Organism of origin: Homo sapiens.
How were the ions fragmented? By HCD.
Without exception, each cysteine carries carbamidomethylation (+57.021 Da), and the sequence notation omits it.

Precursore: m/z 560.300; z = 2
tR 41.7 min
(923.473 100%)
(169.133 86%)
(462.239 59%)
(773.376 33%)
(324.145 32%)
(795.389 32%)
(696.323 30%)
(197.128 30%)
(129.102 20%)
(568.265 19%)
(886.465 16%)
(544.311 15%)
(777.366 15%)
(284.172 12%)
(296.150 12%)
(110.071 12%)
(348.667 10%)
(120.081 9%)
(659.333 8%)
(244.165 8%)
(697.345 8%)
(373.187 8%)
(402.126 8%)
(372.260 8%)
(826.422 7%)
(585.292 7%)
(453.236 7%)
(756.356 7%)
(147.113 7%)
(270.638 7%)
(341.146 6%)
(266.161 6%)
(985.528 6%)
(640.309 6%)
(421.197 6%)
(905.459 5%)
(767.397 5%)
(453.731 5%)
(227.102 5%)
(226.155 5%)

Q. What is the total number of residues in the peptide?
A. 9 residues long.

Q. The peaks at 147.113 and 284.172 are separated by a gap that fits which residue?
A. The distance between the peaks is 137.059, which fits the residue mass of histidine (H), 137.059.

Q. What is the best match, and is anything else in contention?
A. {"PVPENWLHK": "firm"}

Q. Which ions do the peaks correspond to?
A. y7 = 923.473; a2 = 169.133; y7^2 = 462.239; b2 = 197.128; y1-H2O = 129.102; internal-PENWLH = 777.366; y2 = 284.172; H immonium = 110.071; y6 = 826.422; y7-H2O^2 = 453.236; y1 = 147.113; internal-PEN = 341.146; y2-H2O = 266.161; internal-PENWL = 640.309; y7-H2O = 905.459; y7-NH3^2 = 453.731; internal-PE = 227.102

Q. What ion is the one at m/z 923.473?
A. That's y7 at m/z 923.473, in other words the last 7 residues (PENWLHK), charge 1+.

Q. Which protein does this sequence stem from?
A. Flap endonuclease 1 (FEN1, P39748), residues 269 to 277.

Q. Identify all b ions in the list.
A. b2.

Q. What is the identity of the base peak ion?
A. The ion y7 accounts for m/z 923.473: the last 7 residues (PENWLHK), charge 1+.